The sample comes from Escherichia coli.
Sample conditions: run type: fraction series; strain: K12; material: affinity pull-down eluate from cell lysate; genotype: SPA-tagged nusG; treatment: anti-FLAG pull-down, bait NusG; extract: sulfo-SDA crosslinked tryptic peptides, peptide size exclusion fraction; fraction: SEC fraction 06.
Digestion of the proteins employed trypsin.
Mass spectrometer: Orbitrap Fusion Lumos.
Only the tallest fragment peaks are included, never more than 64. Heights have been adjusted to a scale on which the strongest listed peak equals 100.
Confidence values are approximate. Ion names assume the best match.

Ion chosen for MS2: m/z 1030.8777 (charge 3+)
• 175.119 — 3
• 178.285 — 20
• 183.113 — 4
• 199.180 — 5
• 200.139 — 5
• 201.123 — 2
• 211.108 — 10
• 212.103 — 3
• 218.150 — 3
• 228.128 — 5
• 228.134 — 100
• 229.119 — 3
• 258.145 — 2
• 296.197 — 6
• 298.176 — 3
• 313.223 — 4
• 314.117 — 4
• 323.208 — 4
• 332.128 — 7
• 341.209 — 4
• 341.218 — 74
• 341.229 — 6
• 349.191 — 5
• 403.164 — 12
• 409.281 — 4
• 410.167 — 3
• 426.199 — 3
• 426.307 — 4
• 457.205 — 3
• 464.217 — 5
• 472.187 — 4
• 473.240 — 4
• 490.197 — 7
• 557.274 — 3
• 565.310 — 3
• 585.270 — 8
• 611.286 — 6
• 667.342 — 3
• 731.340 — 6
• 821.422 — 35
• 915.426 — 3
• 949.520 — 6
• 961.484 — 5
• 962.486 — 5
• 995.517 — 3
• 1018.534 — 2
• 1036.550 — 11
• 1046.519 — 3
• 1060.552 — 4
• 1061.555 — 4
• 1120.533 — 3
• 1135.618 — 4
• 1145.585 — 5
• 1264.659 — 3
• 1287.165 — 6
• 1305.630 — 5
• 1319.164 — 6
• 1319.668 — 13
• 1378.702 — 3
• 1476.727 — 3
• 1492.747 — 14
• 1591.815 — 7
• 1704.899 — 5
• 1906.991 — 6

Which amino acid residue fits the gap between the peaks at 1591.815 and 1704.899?
The gap equals 113.084 and corresponds to leucine or isoleucine (L/I), which has a residue mass of 113.084.

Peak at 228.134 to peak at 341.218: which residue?
The two peaks differ by 113.084; this matches leucine or isoleucine (L/I), residue mass 113.084.

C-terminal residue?
Lysine, symbol K.

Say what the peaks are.
200.139 is a2; 201.123 is y2-NH3; 211.108 is b2-NH3; 218.150 is y2; 228.134 is b2; 229.119 is int. EV; 298.176 is int. IPS; 313.223 is a3; 314.117 is int. PSM[Oxidation]-H2O; 323.208 is b3-H2O; 332.128 is int. PSM[Oxidation]; 341.218 is b3; 349.191 is y3; 403.164 is int. PSM[Oxidation]A; 457.205 is int. VNNE; 464.217 is y4; 473.240 is int. PLFD; 490.197 is int. PSM[Oxidation]AS; 611.286 is y5; 821.422 is y7; 949.520 is y8; 1018.534 is y9-H2O; 1036.550 is y9; 1135.618 is y10; 1264.659 is y11; 1287.165 is y24-CH4SO++; 1319.164 is y24++; 1319.668 is y24++ isotope; 1378.702 is y12; 1492.747 is y13; 1591.815 is y14; 1704.899 is y15; 1906.991 is y17

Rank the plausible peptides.
LNLIPSM[Oxidation]ASIQTTLVNNEVSKPLFDMAK (confident, 99%)

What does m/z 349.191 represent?
Peak m/z 349.191 -> y3: the last 3 residues (MAK), charge 1+.

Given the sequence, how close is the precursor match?
Calculation gives m/z 1030.8786, hence an error of -0.9 ppm.

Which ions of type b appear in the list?
b2 and b3.